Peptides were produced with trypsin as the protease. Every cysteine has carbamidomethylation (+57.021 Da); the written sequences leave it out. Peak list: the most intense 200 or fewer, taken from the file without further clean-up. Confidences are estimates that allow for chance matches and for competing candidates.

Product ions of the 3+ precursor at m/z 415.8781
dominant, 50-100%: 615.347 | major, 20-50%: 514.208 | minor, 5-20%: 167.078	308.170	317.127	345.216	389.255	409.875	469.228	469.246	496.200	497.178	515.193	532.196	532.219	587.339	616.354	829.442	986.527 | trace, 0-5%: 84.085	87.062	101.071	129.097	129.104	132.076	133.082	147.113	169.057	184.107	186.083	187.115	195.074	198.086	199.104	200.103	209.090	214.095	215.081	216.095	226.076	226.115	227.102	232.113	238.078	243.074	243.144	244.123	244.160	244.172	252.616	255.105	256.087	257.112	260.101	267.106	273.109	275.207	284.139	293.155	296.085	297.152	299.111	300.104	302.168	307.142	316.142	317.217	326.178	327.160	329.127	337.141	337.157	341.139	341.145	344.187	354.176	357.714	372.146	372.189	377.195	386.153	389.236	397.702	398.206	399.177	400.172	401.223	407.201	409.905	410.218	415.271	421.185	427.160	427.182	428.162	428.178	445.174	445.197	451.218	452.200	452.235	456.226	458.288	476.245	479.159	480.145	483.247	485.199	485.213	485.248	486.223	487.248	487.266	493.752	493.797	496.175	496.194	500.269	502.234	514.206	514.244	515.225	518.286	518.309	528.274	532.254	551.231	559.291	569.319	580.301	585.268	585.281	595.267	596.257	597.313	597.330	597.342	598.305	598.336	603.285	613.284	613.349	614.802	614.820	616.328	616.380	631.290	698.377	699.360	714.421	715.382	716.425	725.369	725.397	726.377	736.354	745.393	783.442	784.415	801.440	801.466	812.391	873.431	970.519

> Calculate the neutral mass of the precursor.
By the relation M = (m/z − 1.00728) × 3, M is 1244.612 Da.

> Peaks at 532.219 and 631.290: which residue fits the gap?
Gap 99.071: valine (V), residue mass 99.068.

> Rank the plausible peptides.
1. QMGQSVPENKK | 99%

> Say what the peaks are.
101.071 -> a1; 147.113 -> y1; 227.102 -> internal PE; 232.113 -> a2; 243.144 -> internal NK; 260.101 -> b2; 275.207 -> y2; 299.111 -> b3-H2O; 300.104 -> b3-NH3; 317.127 -> b3; 341.145 -> internal PEN; 354.176 -> internal ENK-H2O; 357.714 -> y6++; 372.189 -> internal ENK; 389.255 -> y3; 401.223 -> y7++; 409.875 -> prec-H2O+++; 427.182 -> b4-H2O; 428.162 -> b4-NH3; 485.248 -> y9-NH3++; 514.208 -> b5-H2O; 515.193 -> b5-NH3; 518.286 -> y4; 532.219 -> b5; 559.291 -> y10++; 597.330 -> y5-H2O; 598.336 -> y5-H2O isotope; 613.284 -> b6-H2O; 615.347 -> y5; 616.354 -> y5 isotope; 631.290 -> b6; 714.421 -> y6; 783.442 -> y7-H2O; 784.415 -> y7-NH3; 801.440 -> y7; 986.527 -> y9

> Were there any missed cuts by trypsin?
1, located after K10.